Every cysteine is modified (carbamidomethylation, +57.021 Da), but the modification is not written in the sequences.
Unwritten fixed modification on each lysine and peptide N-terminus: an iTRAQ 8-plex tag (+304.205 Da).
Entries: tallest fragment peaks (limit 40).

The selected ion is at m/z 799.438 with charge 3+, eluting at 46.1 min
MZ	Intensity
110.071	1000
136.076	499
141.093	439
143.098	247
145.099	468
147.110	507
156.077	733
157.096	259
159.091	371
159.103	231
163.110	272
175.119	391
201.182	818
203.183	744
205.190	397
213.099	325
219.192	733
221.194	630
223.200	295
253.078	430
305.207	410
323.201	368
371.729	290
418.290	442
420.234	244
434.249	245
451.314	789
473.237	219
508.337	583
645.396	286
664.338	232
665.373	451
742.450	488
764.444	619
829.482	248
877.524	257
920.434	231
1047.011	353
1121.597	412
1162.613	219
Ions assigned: 451.314 y1 +K; 508.337 y2 +G; 645.396 y3 +H; 323.201 y3^2; 742.450 y4 +P; 371.729 y4^2; 829.482 y5 +S; 1162.613 y8 +GFE; 665.373 b4; 764.444 b5 +V; 877.524 b6 +L; 1121.597 b8 +ED; 110.071 immonium H
Sequence: SSSVVLEDLGFESPHGK (99%)
Formula: C92[13C]14H170N26[15N]2O34; Explained intensity: 35%; Cleavages seen: 10 of 16; Residues the ladder does not order: S1-V4, E7-D8, G10-E12

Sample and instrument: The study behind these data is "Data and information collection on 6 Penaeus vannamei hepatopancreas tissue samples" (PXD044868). The sample was obtained from Penaeus vannamei. Digest: trypsin. MS used: Q Exactive HF.